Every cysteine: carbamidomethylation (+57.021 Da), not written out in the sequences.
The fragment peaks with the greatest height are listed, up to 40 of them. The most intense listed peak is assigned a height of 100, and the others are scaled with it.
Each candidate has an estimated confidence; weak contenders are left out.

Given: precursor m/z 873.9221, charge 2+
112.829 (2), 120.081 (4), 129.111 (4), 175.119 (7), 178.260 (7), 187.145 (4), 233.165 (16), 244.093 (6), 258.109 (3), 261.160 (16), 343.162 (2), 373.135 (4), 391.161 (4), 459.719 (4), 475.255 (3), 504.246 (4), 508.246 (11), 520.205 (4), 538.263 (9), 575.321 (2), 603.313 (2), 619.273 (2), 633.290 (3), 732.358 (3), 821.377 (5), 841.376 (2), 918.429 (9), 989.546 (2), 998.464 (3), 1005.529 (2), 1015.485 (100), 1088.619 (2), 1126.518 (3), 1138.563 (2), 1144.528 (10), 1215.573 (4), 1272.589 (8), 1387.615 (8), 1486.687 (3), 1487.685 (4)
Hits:
1. FIVDGAEPPPADAYER | 0.99
Molecular formula: C79H115N19O26
Monoisotopic mass: 1745.8261 Da
Share of listed intensity explained: 84%
Protein match: DNA polymerase III, chi subunit protein (RHE_CH01457, Q2KA76)
Taxon: Rhizobium etli
Measured neutral mass: 1745.830 Da
Residues the ladder does not order: F1-I2, P10-D12, A13-E15
Ion assignments: F immonium = 120.081; y1 = 175.119; a2 = 233.165; int. DGA = 244.093; int. GAE = 258.109; b2 = 261.160; int. VDGA = 343.162; int. DGAE = 373.135; y8++ = 459.719; b4 = 475.255; y9++ = 508.246; y4 = 538.263; a6 = 575.321; b6 = 603.313; b7 = 732.358; y7 = 821.377; y8 = 918.429; y9-NH3 = 998.464; y9 = 1015.485; y10-H2O = 1126.518; y10 = 1144.528; y11 = 1215.573; y12 = 1272.589; y13 = 1387.615; y14 = 1486.687; y14 isotope = 1487.685

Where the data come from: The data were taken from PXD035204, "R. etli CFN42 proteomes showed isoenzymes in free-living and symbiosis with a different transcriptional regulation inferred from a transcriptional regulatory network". The sample was obtained from Rhizobium etli CFN 42. Sample conditions: strain: CFN42; material: free-living cells; setting: free-living culture; time: 6 h growth; medium: minimal medium with ammonium chloride and succinate. Digestion of the proteins employed trypsin. For these measurements the instrument was LTQ and fragmentation was done by HCD.